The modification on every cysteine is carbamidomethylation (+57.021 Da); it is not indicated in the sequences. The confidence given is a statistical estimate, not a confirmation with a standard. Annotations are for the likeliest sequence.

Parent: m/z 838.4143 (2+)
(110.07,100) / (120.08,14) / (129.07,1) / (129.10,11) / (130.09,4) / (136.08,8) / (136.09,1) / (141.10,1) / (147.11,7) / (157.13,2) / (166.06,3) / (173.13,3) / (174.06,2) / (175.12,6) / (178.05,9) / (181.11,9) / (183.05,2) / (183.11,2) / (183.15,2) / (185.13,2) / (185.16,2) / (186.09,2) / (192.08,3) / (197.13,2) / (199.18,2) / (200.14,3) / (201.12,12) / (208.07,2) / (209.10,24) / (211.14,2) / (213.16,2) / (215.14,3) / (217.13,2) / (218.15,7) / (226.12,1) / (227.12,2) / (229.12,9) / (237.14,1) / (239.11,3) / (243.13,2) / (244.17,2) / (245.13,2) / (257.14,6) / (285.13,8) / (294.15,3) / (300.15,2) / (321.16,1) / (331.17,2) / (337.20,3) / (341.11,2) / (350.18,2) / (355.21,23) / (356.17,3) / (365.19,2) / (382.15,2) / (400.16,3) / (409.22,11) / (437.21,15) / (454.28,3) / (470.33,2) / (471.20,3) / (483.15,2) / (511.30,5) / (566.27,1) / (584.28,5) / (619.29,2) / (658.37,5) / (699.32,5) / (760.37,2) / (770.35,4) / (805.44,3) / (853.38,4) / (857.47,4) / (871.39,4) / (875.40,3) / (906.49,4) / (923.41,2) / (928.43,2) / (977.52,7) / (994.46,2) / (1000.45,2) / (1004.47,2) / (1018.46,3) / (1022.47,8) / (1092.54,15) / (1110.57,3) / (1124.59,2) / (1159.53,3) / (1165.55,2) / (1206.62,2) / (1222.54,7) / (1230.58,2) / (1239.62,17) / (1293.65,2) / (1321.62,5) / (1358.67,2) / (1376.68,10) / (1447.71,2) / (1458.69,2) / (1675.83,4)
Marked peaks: y1 +K at 147.11 | y2 +A at 218.15 | y3 +H at 355.21 | y4 +V at 454.28 | y5 +G at 511.30 | y6 +F at 658.37 | y7 +F at 805.44 | y8 +T at 906.49 | y9 +A at 977.52 | y10 +D at 1092.54 | y11 +F at 1239.62 | y12 +H at 1376.68 | y13 +A at 1447.71 | b2 +DL at 229.12 | b3 +A at 300.15 | b4 +H at 437.21 | b5 +F at 584.28 | b6 +D at 699.32 | b7 +A at 770.35 | b8 +T at 871.39 | b9 +F at 1018.46 | b10 +F at 1165.55 | b11 +G at 1222.54 | b12 +V at 1321.62 | b13 +H at 1458.69 | y1-18 at 129.10 | y1-17 at 130.09 | y2-18 at 200.14 | y3-18 at 337.20 | y12-18 at 1358.67 | b5-18 at 566.27 | b8-18 at 853.38 | b9-18 at 1000.45 | a2 at 201.12 | a4 at 409.22 | prec at 1675.83 | internal LA-28 at 157.13 | internal AH-28 at 181.11 | internal LA at 185.13 | internal AH at 209.10 | internal VH at 237.14 | internal HF-28 at 257.14 | internal HF at 285.13 | internal GVH at 294.15 | internal AHF at 356.17 | internal GVHA at 365.19 | internal HFD at 400.16 | internal AHFD at 471.20 | imm H at 110.07 | imm F at 120.08
Putative IDs: {"DLAHFDATFFGVHAK": "99%"}
PTMs: none; Chemical formula: C79H110N20O21; Theoretical neutral mass: 1674.8154 Da; Precursor mass error: -0.8 ppm; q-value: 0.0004

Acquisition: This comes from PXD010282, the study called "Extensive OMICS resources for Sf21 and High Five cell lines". The study's record names Spodoptera frugiperda and Trichoplusia ni. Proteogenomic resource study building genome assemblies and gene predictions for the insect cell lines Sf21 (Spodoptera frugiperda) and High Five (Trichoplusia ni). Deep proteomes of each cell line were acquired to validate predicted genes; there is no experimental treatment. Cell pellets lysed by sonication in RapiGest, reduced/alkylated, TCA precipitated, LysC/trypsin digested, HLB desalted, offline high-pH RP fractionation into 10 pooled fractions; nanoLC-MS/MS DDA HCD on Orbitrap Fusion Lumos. The sample: strain: Sf21; material: cells; extract: tryptic peptides, high pH reversed-phase prefractionated; method: MaxQuant Andromeda peak list, HCD FTMS. Proteins were subjected to digestion with trypsin. The peak lists were processed by MaxQuant, which moves fragments of known charge to their 1+ m/z.